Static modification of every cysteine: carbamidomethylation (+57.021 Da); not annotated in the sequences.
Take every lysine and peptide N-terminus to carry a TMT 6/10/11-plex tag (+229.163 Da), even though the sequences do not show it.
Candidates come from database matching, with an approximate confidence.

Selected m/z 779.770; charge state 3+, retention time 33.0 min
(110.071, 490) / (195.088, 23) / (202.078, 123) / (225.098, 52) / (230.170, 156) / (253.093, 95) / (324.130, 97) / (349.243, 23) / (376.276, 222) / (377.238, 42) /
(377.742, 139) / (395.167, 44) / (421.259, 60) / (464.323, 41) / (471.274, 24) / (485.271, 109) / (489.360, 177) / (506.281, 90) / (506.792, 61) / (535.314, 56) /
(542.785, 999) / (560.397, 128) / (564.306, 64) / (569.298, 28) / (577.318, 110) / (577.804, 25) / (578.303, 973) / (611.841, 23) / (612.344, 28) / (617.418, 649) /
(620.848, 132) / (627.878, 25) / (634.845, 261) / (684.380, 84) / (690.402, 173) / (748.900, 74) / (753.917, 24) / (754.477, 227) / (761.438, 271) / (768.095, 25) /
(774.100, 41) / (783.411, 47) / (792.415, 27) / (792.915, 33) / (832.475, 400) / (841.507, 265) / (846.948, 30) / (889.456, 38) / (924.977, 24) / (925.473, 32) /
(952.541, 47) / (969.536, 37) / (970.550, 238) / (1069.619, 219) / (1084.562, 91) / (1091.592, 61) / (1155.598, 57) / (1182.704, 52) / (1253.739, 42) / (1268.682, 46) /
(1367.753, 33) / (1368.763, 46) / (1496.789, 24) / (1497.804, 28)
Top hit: FEALAAHDAIVESHGALK
Posterior probability: 0.99
Could also be: none
Molecular formula: C100[13C]8H171N25[15N]2O30
Explained intensity: 92%
Bond coverage: 17 of 17
Precursor neutral mass: 2336.288 Da
Stretches of unproven order: none
Fragment ions: y1+ at 376.276; y2+ at 489.360; y3+ at 560.397; y4+ at 617.418; y5+ at 754.477; y5++ at 377.742; y6+ at 841.507; y6++ at 421.259; y7+ at 970.550; y8+ at 1069.619; y8++ at 535.314; y9+ at 1182.704; y10+ at 1253.739; y11+ at 1368.763; b1+ at 377.238; b2+ at 506.281; b3+ at 577.318; b4+ at 690.402; b5+ at 761.438; b6+ at 832.475; b7+ at 969.536; b7++ at 485.271; b8+ at 1084.562; b8++ at 542.785; b9+ at 1155.598; b9++ at 578.303; b10+ at 1268.682; b10++ at 634.845; b11+ at 1367.753; b11++ at 684.380; b12+ at 1496.789; b12++ at 748.900; b13++ at 792.415; b15++ at 889.456; b16++ at 924.977; y7-H2O+ at 952.541; b9-H2O++ at 569.298; b13-H2O++ at 783.411; a1+ at 349.243; prec-NH3+++ at 774.100; int HG at 195.088; int SH at 225.098; int HD at 253.093; int AHD at 324.130; int AAHD at 395.167; imm. H at 110.071; cleaved tag at 230.170; b13++ iso1 at 792.915; b16++ iso1 at 925.473; b12+ iso1 at 1497.804

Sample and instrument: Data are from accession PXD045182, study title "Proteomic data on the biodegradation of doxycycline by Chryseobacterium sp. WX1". Sample organism: Chryseobacterium sp. P567. Experimental condition: strain: WX1; material: cells; time: 24 h; medium: doxycycline degradation medium. The digest was prepared with trypsin. Measured on Orbitrap Exploris 480 (HCD).